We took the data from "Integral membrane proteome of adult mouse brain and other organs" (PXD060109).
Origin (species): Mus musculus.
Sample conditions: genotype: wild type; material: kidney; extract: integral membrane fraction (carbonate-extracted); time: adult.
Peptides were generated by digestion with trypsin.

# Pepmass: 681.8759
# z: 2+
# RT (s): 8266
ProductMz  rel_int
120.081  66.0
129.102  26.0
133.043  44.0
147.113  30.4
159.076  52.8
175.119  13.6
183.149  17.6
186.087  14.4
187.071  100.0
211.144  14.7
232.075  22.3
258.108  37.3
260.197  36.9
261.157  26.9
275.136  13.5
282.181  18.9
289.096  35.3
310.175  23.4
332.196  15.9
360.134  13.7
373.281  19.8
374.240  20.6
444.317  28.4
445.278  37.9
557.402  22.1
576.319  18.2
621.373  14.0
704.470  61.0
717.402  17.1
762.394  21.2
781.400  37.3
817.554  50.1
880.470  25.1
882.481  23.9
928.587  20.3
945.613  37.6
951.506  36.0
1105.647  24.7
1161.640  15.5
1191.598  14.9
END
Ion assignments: 147.113 = y1 +K, 260.197 = y2 +L, 373.281 = y3 +I, 444.317 = y4 +A, 557.402 = y5 +L, 704.470 = y6 +F, 817.554 = y7 +I, 945.613 = y8 +Q, 1105.647 = y9 +C(cam), 187.071 = b2 +DA, 258.108 = b3 +A, 129.102 = y1-H2O, 928.587 = y8-NH3, 159.076 = a2, 232.075 = int AC(cam), 261.157 = int IF, 289.096 = int C(cam)Q, 332.196 = int FLA, 360.134 = int AC(cam)Q, 445.278 = int IFLA, 120.081 = immonium F, 133.043 = immonium C(cam)
What it could be:
#1 DAAC(cam)QIFLAILK	99%
Modified residues: carbamidomethylation on C4; Chemical formula: C62H103N15O17S; Precursor mass error: -0.3 ppm; Matched intensity: 69%; Bond coverage: 10 of 11; Protein: Unconventional myosin-VIIb (Myo7b, Q99MZ6); Residues: 1662-1673; Neutral mass: 1361.737 Da; Residues the ladder does not order: D1-A2